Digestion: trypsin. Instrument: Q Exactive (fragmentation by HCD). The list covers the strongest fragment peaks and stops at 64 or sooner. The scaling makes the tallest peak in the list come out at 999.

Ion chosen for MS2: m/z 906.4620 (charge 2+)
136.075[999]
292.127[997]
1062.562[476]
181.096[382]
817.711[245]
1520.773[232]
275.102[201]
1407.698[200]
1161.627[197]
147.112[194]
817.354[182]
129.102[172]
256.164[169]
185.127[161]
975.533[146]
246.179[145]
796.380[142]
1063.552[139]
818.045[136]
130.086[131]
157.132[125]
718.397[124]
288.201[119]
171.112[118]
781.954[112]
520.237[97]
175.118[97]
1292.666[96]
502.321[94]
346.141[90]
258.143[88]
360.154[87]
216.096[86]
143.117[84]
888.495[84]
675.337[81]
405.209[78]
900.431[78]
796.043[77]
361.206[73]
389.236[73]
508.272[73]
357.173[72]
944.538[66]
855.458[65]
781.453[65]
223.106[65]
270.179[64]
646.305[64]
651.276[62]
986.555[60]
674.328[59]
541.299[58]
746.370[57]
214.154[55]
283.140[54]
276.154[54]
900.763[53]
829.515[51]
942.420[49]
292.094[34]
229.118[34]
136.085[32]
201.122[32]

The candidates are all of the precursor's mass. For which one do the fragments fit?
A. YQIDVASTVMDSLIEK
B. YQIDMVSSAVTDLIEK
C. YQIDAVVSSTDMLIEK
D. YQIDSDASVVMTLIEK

B, namely YQIDMVSSAVTDLIEK. Matched fragment ions of the b and y series: 10 for A, 16 for B, 10 for C and 10 for D.

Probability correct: 0.99
Marked peaks: y(1) 147.112 | y(2) 276.154 | y(3) 389.236 | y(4) 502.321 | y(6) 718.397 | y(8) 888.495 | y(9) 975.533 | y(10) 1062.562 | y(11) 1161.627 | y(12) 1292.666 | y(13) 1407.698 | y(14) 1520.773 | b(2) 292.127 | b(3) 405.209 | b(4) 520.237 | b(5) 651.276 | y(1)-H2O 129.102 | y(1)-NH3 130.086 | y(2)-H2O 258.143 | b(2)-NH3 275.102 | int(AV-CO) 143.117 | int(AV) 171.112 | int(VT) 201.122 | int(ID) 229.118 | int(DMV) 346.141 | int(QID) 357.173 | int(IDM) 360.154 | immonium Y 136.075